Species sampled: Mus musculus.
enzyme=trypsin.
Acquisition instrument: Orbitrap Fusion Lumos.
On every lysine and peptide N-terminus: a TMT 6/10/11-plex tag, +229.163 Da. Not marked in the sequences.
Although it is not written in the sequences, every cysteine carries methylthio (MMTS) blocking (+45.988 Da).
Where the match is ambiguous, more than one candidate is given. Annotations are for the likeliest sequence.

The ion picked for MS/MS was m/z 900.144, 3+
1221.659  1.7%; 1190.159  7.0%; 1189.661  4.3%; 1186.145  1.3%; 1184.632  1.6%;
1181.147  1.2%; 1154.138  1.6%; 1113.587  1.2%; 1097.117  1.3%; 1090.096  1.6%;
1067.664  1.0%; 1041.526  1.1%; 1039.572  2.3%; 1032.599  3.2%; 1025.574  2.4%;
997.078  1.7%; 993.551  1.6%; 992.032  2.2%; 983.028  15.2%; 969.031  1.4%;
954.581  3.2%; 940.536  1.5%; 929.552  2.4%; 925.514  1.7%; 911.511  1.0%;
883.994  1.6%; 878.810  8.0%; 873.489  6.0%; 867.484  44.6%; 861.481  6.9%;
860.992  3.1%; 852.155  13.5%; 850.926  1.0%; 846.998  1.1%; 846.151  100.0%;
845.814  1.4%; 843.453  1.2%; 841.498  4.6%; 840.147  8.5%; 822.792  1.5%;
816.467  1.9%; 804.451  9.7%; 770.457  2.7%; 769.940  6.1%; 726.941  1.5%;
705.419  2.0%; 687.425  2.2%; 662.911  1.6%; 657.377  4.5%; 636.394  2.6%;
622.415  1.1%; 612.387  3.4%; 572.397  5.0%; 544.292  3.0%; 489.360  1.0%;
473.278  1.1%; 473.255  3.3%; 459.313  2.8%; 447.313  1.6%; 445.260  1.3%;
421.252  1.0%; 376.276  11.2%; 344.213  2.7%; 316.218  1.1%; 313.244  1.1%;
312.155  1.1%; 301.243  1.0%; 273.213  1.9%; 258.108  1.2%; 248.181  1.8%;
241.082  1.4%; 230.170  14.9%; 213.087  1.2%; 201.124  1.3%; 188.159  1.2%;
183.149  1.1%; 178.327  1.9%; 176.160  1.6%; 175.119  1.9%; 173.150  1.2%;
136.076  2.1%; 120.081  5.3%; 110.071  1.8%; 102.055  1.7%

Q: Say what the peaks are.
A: 376.28 y1 +K, 636.39 y3 +LM(ox), 993.55 y6 +LED, 1113.59 y17^2, 344.21 b1 +N, 473.26 b2 +E, 544.29 b3 +A, 657.38 b4 +L, 770.46 b5 +I, 841.50 b6 +A, 954.58 b7 +L, 1067.66 b8 +L, 612.39 b9^2 +R, 705.42 b11^2 +EG, 769.94 b12^2 +E, 459.31 y2-64, 572.40 y3-64, 687.43 y4-64, 816.47 y5-64, 929.55 y6-64, 804.45 b13-98^2, 860.99 b14-98^2, 925.51 b15-98^2, 983.03 b16-98^2, 1039.57 b17-98^2, 316.22 a1, 445.26 a2, 867.48 parent-98^3, 878.81 parent-64^3, 102.06 Imm-E, 230.17 intact tag

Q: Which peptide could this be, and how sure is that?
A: {"NEALIALLREGES(ph)LEDLM(ox)K": 0.99}